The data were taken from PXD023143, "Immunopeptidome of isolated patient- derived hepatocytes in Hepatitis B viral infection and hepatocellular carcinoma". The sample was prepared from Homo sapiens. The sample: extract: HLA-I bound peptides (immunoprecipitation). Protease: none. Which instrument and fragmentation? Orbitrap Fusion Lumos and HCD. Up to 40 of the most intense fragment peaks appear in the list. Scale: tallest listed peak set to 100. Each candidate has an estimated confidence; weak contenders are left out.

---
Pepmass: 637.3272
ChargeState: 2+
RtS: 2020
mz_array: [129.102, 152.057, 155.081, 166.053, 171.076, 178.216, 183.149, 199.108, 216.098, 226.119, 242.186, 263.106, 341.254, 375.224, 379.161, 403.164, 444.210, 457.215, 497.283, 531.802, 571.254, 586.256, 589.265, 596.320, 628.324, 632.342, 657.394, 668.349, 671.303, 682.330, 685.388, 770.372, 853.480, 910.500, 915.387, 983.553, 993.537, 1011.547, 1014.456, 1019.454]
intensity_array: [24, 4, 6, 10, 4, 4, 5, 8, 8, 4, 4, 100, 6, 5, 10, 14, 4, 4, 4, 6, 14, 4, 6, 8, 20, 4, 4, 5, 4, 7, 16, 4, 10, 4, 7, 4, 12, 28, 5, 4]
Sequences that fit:
#1 KIVSQEPAGTPM(+15.99): 99%
Elemental formula: C54H92N14O19S
Calculated mass: 1272.6384 Da
Precursor mass error: +1.1 ppm
Share of listed intensity explained: 71%
Backbone bonds with an ion: 7 of 11
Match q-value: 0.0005
Protein: Desmoglein-3 (DSG3, P32926)
Residues: 197-208
Measured neutral mass: 1272.640 Da
Stretches of unproven order: K1-I2, S4-E6, P7-A8
Ions assigned: 166.05 -> y1; 199.11 -> y2-CH4SO; 216.10 -> SQ internal; 226.12 -> PAG internal; 242.19 -> b2; 263.11 -> y2; 341.25 -> b3; 403.16 -> y4-H2O; 444.21 -> VSQE internal; 571.25 -> y6-H2O; 589.27 -> y6; 628.32 -> precursor-H2O++; 657.39 -> a6; 685.39 -> b6; 853.48 -> b8; 910.50 -> b9; 915.39 -> y9-H2O; 983.55 -> a10; 993.54 -> b10-H2O; 1011.55 -> b10; 1014.46 -> y10-H2O